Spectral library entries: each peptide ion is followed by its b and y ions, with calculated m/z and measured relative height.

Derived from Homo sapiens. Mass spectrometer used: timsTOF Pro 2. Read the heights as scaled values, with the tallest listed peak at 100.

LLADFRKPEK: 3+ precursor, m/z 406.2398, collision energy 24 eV
373.208	11	y3
402.740	100	y6^2
495.772	89	y8^2
552.314	24	y9^2
804.473	24	y6
919.500	47	y7

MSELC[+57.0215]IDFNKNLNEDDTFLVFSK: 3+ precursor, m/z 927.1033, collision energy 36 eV
234.145	54	y2
348.122	82	b3
381.213	63	y3
461.206	45	b4
480.282	35	y4
536.271	55	y9^2
593.366	49	y5
619.781	100	b10^2
621.237	29	b5
657.814	12	y11^2
676.802	13	b11^2
733.344	30	b12^2
734.321	31	b6
740.434	29	y6
771.378	33	y13^2
835.425	40	y14^2
841.482	73	y7
849.348	28	b7
854.887	46	b14^2
912.401	43	b15^2
956.509	49	y8
965.981	34	y16^2
969.914	45	b16^2
996.417	60	b8
1020.438	48	b17^2
1023.494	80	y17^2
1071.536	25	y9
1080.036	51	y18^2
1093.972	13	b18^2
1110.459	55	b9
1160.052	83	y19^2
1200.048	60	b20^2
1200.578	27	y10
1216.594	51	y20^2
1281.115	13	y21^2
1314.621	12	y11
1324.631	60	y22^2
1427.705	12	y12
1465.681	28	b12
1541.748	53	y13

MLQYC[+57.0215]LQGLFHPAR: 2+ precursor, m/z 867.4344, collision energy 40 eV
343.209	100	y3
373.190	38	b3
480.268	42	y4
627.336	19	y5
696.284	37	b5
740.420	9	y6
797.442	10	y7
925.500	21	y8
1038.584	21	y9
1198.615	25	y10
1361.678	10	y11
1489.737	25	y12

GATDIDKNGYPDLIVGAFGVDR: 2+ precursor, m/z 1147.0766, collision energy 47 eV
345.140	55	b4
573.251	60	b6
593.304	50	y5
721.363	55	y7
1046.599	100	y10
1247.554	100	b12
1258.679	50	y12

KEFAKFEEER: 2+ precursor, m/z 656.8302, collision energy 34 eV
304.162	96	y2
433.204	56	y3
562.247	53	y4
751.414	22	b6
880.456	100	b7
1009.499	56	b8
1055.516	27	y8
1138.542	53	b9

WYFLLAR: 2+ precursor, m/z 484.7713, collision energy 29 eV
246.156	18	y2
359.240	12	y3
472.324	25	y4
497.218	22	b3
619.393	100	y5
782.456	20	y6

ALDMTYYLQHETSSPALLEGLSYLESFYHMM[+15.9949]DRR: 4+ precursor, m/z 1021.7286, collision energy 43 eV
300.155	31	b3
331.220	51	y2
532.244	31	b5
733.835	87	b12^2
832.371	72	y12^2
960.940	46	y15^2
961.454	61	b17^2
971.454	15	b8
1024.445	91	y7
1025.462	52	y16^2
1082.004	100	y17^2
1082.517	18	b19^2
1099.513	60	b9
1138.546	48	y18^2
1222.590	15	y20^2
1309.623	36	y22^2
1349.159	19	b24^2
1493.197	37	y25^2

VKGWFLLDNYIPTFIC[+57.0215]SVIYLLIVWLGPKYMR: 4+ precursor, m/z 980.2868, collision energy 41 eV
618.340	75	b5
694.370	77	y5
883.015	37	y14^2
1056.081	19	y17^2
1112.623	56	y18^2
1236.641	100	b10
1285.207	25	y21^2
1349.725	18	b11
1423.281	19	y23^2